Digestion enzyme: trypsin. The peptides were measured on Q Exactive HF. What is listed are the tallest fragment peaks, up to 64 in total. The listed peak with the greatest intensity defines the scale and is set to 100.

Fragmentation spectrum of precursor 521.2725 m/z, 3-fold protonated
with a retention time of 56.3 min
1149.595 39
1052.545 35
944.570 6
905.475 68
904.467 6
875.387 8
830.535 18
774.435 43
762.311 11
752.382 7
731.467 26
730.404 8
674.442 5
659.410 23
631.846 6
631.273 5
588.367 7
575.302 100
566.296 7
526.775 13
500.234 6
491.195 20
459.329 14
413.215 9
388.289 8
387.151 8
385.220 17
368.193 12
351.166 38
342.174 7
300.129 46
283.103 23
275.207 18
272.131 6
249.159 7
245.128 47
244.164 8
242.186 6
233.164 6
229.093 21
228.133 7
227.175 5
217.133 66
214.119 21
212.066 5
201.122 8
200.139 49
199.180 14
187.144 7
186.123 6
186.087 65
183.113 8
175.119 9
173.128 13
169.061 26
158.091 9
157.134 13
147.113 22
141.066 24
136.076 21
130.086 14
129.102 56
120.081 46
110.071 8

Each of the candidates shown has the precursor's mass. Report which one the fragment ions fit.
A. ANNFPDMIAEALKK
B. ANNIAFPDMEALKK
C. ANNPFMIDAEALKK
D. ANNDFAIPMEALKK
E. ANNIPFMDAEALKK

E = ANNIPFMDAEALKK. b and y ions matched in the spectrum: 9 for A, 11 for B, 10 for C, 8 for D and 16 for E.

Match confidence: high, 99%
Fragment ions:
y1: 147.113
y2: 275.207
y3: 388.289
y4: 459.329
y5: 588.367
y6: 659.410
y7: 774.435
y8: 905.475
y9: 1052.545
y9 2+: 526.775
y10: 1149.595
y10 2+: 575.302
y11 2+: 631.846
b2: 186.087
b3: 300.129
b4: 413.215
y1-H2O: 129.102
y1-NH3: 130.086
y10-H2O 2+: 566.296
b2-NH3: 169.061
b3-NH3: 283.103
a2: 158.091
a4: 385.220
internal NI-CO: 200.139
internal PF-CO: 217.133
internal NI: 228.133
internal NN: 229.093
internal LK: 242.186
internal PF: 245.128
internal NNI: 342.174
internal DAEA: 387.151
internal PFMD: 491.195
imm F: 120.081